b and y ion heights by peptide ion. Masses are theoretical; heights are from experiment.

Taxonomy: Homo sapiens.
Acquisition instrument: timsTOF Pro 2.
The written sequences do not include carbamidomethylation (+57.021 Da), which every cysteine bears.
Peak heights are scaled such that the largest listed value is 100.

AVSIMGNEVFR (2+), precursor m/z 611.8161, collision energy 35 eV
[
x 258.145; intensity 25; assignment b3
x 322.187; intensity 38; assignment y2
x 421.256; intensity 27; assignment y3
x 550.298; intensity 22; assignment y4
x 664.341; intensity 30; assignment y5
x 721.363; intensity 58; assignment y6
x 852.403; intensity 100; assignment y7
x 965.487; intensity 25; assignment y8
x 1052.519; intensity 26; assignment y9
]

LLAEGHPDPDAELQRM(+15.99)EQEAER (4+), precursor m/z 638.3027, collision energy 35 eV
[
x 227.175; intensity 61; assignment b2
x 504.241; intensity 34; assignment y4
x 523.251; intensity 33; assignment b10++
x 621.336; intensity 28; assignment b6
x 623.291; intensity 55; assignment b12++
x 632.300; intensity 31; assignment y5
x 653.314; intensity 37; assignment y10++
x 718.388; intensity 66; assignment b7
x 753.354; intensity 46; assignment y12++
x 761.342; intensity 21; assignment y6
x 859.394; intensity 82; assignment y14++
x 916.908; intensity 63; assignment y15++
x 965.434; intensity 100; assignment y16++
x 1064.479; intensity 34; assignment y8
]

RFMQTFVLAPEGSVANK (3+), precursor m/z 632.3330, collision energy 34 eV
[
x 261.156; intensity 32; assignment y2
x 332.193; intensity 39; assignment y3
x 332.665; intensity 49; assignment b5++
x 401.209; intensity 27; assignment y8++
x 406.200; intensity 43; assignment b6++
x 431.261; intensity 45; assignment y4
x 435.217; intensity 39; assignment b3
x 436.727; intensity 32; assignment y9++
x 455.734; intensity 36; assignment b7++
x 512.276; intensity 48; assignment b8++
x 563.276; intensity 32; assignment b4
x 575.315; intensity 86; assignment y6
x 664.324; intensity 39; assignment b5
x 704.357; intensity 22; assignment y7
x 782.403; intensity 43; assignment b14++
x 801.410; intensity 71; assignment y8
x 811.392; intensity 100; assignment b6
x 872.447; intensity 42; assignment y9
x 910.460; intensity 41; assignment b7
x 985.531; intensity 43; assignment y10
x 1023.544; intensity 16; assignment b8
x 1084.600; intensity 28; assignment y11
x 1094.582; intensity 18; assignment b9
]

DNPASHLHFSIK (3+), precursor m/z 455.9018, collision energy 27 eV
[
x 230.077; intensity 52; assignment b2
x 316.182; intensity 21; assignment y5++
x 484.769; intensity 86; assignment y8++
x 494.297; intensity 5; assignment y4
x 520.288; intensity 53; assignment y9++
x 568.814; intensity 45; assignment y10++
x 625.836; intensity 100; assignment y11++
x 631.356; intensity 55; assignment y5
x 744.440; intensity 57; assignment y6
x 968.531; intensity 58; assignment y8
x 1039.568; intensity 50; assignment y9
]

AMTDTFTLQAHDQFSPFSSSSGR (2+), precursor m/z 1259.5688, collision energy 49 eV
[
x 667.276; intensity 41; assignment b6
x 824.390; intensity 100; assignment y8
x 881.407; intensity 65; assignment b8
x 911.422; intensity 49; assignment y9
x 1080.503; intensity 51; assignment b10
x 1217.562; intensity 16; assignment b11
x 1460.647; intensity 60; assignment b13
]

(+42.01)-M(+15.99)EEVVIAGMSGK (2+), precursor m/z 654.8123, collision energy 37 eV
[
x 291.166; intensity 97; assignment y3
x 319.096; intensity 59; assignment b2
x 422.207; intensity 54; assignment y4
x 448.138; intensity 48; assignment b3
x 547.207; intensity 39; assignment b4
x 550.265; intensity 25; assignment y6
x 646.275; intensity 33; assignment b5
x 663.349; intensity 100; assignment y7
x 762.418; intensity 42; assignment y8
x 861.486; intensity 46; assignment y9
x 1119.571; intensity 33; assignment y11
]

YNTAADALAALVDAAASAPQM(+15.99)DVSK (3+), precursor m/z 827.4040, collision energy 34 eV
[
x 278.114; intensity 49; assignment b2
x 450.198; intensity 33; assignment b4
x 521.235; intensity 38; assignment b5
x 595.276; intensity 28; assignment y5
x 596.287; intensity 26; assignment y12++
x 636.262; intensity 41; assignment b6
x 703.335; intensity 67; assignment y14++
x 707.299; intensity 27; assignment b7
x 795.396; intensity 19; assignment y16++
x 820.384; intensity 100; assignment b8
x 820.387; intensity 49; assignment y7
x 891.421; intensity 22; assignment b9
x 891.424; intensity 35; assignment y8
x 962.458; intensity 41; assignment b10
x 978.456; intensity 29; assignment y9
x 1049.493; intensity 22; assignment y10
x 1075.542; intensity 32; assignment b11
x 1120.530; intensity 29; assignment y11
x 1174.610; intensity 21; assignment b12
x 1191.567; intensity 26; assignment y12
x 1306.594; intensity 28; assignment y13
]

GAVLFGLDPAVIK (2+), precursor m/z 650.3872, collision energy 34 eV
[
x 228.134; intensity 100; assignment b3
x 260.197; intensity 87; assignment y2
x 527.355; intensity 85; assignment y5
x 642.382; intensity 68; assignment y6
x 812.488; intensity 80; assignment y8
x 959.556; intensity 45; assignment y9
x 1072.640; intensity 36; assignment y10
]

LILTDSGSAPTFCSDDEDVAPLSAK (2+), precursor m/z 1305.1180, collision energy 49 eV
[
x 515.319; intensity 7; assignment y5
x 556.334; intensity 75; assignment b5
x 586.356; intensity 52; assignment y6
x 643.366; intensity 51; assignment b6
x 700.388; intensity 58; assignment b7
x 787.420; intensity 100; assignment b8
x 800.451; intensity 55; assignment y8
x 858.457; intensity 51; assignment b9
]